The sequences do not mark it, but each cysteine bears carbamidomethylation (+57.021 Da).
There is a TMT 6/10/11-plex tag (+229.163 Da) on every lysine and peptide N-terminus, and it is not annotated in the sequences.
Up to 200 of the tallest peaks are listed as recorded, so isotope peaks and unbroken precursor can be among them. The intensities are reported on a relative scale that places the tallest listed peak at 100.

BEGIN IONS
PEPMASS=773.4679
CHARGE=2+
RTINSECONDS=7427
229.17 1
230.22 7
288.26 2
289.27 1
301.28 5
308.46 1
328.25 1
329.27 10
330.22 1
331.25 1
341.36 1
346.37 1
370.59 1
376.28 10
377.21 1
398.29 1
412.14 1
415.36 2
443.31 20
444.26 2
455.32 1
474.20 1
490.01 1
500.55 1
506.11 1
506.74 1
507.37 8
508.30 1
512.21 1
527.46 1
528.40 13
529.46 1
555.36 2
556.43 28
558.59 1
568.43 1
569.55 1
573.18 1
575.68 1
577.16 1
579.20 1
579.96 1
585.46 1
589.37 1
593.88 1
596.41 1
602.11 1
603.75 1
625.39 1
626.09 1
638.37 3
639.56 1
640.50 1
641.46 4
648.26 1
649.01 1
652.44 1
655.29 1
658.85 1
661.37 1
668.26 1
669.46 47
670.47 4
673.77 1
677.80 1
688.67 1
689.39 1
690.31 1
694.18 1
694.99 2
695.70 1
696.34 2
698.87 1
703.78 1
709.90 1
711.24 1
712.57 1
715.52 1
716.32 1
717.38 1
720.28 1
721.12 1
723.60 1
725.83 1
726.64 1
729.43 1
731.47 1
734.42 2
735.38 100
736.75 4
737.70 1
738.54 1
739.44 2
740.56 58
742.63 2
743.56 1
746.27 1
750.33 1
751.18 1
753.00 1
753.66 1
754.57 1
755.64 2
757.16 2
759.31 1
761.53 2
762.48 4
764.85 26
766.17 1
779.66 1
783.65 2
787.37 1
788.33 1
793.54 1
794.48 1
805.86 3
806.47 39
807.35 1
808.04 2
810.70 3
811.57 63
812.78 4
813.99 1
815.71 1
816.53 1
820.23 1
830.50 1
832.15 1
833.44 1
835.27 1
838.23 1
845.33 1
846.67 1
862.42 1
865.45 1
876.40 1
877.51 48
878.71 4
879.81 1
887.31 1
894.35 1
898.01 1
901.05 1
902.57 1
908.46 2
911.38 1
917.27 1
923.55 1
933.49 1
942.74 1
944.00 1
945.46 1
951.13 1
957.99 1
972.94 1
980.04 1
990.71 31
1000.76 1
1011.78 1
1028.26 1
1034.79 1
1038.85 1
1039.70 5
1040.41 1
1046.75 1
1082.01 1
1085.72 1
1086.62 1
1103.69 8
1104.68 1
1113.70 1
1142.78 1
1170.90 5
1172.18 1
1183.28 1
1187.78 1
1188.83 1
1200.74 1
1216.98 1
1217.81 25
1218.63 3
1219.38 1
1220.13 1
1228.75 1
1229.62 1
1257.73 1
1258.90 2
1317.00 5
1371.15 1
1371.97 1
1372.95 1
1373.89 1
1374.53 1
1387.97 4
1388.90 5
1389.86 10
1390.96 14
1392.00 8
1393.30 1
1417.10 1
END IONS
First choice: VNLLAAPMMK
Reliability: very strong
Calculated monoisotopic mass: 1544.9188 Da; Error: +1.6 ppm; Intensity explained: 75%; Bonds covered: 9 of 9; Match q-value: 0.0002; Source protein: Arp2/3 complex 34 kDa subunit (PAPYR_7674, A0ABQ8UEU1); Location: 81-90; Measured neutral mass: 1544.921 Da
Matched peaks: y1 at 376.28; y2 at 507.37; y3 at 638.37; y4 at 735.38; y5 at 806.47; y6 at 877.51; y7 at 990.71; y8 at 1103.69; y9 at 1217.81; b1 at 329.27; b2 at 443.31; b3 at 556.43; b4 at 669.46; b5 at 740.56; b6 at 811.57; b8 at 1039.70; a1 at 301.28; a2 at 415.36; a3 at 528.40; a4 at 641.46; a6 at 783.65; precursor-H2O(2+) at 764.85; y1+i at 377.21; b2+i at 444.26; y2+i at 508.30; y3+i at 639.56; b4+i at 670.47; y5+i at 807.35; y8+i at 1104.68; y9+i at 1218.63

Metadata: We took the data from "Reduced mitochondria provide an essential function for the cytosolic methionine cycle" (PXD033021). The analysed material came from Paratrimastix pyriformis. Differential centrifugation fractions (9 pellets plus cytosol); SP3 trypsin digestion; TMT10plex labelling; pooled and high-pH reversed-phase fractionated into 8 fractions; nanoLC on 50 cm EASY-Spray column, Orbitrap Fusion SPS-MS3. Recorded for this sample: material: cells; tmt channels: differential centrifugation subcellular fractions (LOPIT). Protease used: trypsin. Acquisition details: instrument Orbitrap Fusion, fragmentation CID. Low-resolution MS/MS; allow 0.5 m/z on fragment masses.